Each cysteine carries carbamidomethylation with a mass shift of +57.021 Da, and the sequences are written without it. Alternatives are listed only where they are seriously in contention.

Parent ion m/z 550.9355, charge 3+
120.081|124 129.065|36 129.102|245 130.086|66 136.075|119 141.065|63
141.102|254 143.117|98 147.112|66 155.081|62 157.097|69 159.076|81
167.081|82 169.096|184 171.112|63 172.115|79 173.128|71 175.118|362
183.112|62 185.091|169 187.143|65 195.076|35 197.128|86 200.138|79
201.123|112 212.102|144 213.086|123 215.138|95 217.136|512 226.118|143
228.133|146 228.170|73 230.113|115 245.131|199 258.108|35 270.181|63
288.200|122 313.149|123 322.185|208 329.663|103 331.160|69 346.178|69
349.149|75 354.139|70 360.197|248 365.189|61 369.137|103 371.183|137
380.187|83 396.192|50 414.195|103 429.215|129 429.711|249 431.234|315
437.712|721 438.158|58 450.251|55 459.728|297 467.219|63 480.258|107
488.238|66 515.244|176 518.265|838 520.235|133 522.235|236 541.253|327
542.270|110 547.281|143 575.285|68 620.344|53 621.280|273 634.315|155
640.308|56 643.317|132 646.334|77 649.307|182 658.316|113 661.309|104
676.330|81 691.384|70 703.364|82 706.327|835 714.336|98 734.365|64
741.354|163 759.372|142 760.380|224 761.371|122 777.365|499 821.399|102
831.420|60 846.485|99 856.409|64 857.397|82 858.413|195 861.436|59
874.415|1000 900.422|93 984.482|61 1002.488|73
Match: MLTTQTTPAGMSAANR [very strong]
Precursor mass error: -1.1 ppm | Matched intensity: 53% | Backbone bonds with an ion: 13 of 15 | Neutral mass: 1649.785 Da | Stretches of unproven order: T4-Q5, A14-N15
Fragment assignments: [(129.07, "AG internal"), (141.07, "SA-H2O internal"), (141.10, "PA-CO internal"), (159.08, "SA internal"), (169.10, "PA internal"), (175.12, "y1"), (187.14, "LT-CO internal"), (197.13, "LT-H2O internal"), (212.10, "TQ-H2O internal"), (215.14, "LT internal"), (217.14, "a2"), (226.12, "PAG internal"), (230.11, "TQ internal"), (245.13, "b2"), (313.15, "TTQ-H2O internal"), (331.16, "TTQ internal"), (346.18, "b3"), (360.20, "y3"), (429.22, "b4-H2O"), (431.23, "y4"), (437.71, "y9 2+"), (488.24, "y10 2+"), (518.27, "y5"), (575.29, "b5"), (649.31, "y6"), (658.32, "b6-H2O"), (676.33, "b6"), (706.33, "y7"), (759.37, "b7-H2O"), (760.38, "y15 2+"), (777.37, "y8"), (857.40, "b8-NH3"), (874.42, "y9"), (984.48, "b10-H2O"), (1002.49, "b10")]

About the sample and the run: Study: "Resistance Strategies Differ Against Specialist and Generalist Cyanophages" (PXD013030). Protein cleavage by trypsin. MS2 spectra: HCD, acquired on Q Exactive.